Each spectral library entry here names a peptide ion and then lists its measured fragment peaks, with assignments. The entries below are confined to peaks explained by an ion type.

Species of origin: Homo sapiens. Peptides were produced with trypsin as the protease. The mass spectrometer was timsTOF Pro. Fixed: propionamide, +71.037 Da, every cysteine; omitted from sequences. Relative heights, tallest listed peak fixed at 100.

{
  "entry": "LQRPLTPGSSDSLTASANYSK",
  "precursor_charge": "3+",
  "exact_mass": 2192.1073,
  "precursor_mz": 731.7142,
  "mass": [397.210,398.252,444.172,466.767,511.256,569.766,580.392,582.287,608.388,613.788,667.858,669.321,681.443,691.423,709.435,740.359,753.904,797.411,823.388,841.406,841.948,863.511,950.540,954.490,1023.506,1041.523,1152.602,1156.541,1157.551,1221.627,1239.638,1352.716,1435.751,1453.763,1484.688,1524.803,1665.838,1795.882,1959.983,2193.110],
  "ab": [5,3,15,3,10,6,5,17,13,3,20,58,3,9,74,72,6,4,3,100,3,8,20,28,4,26,29,7,8,38,41,42,15,40,39,14,4,7,8,15],
  "label": ["y3","b3","int. PGSSD","b9-H2O^2","y4","y11-H2O^2","a5","y5","b5","y12-NH3^2","b13-H2O^2","y6","a6","b6-H2O","b6","y7","b15-H2O^2","b16-H2O^2","y8-H2O","y8","b17^2","b8","b9","y9","y10-H2O","y10","b11","y11","y11 13C","b12-H2O","b12","b13","b14-H2O","b14","y15","b15","b17-NH3","y18","b19","prec"]
}
Match confidence: 99%